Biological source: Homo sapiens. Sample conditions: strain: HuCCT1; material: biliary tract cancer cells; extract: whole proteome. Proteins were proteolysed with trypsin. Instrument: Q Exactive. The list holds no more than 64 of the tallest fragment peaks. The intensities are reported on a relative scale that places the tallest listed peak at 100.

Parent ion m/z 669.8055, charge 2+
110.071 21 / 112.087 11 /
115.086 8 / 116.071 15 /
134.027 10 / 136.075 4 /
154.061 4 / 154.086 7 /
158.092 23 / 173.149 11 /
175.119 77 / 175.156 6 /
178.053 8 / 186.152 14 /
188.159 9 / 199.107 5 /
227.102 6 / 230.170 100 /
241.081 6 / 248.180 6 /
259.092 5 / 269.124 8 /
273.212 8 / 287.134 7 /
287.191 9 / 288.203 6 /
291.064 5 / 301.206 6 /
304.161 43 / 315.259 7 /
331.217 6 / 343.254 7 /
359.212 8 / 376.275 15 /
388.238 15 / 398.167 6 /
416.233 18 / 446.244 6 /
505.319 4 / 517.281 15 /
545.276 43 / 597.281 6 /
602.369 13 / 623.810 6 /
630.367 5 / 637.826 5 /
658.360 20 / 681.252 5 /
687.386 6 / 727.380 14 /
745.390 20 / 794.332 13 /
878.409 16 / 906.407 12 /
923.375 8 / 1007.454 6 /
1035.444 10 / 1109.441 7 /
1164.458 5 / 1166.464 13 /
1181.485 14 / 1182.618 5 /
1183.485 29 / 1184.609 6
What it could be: not identified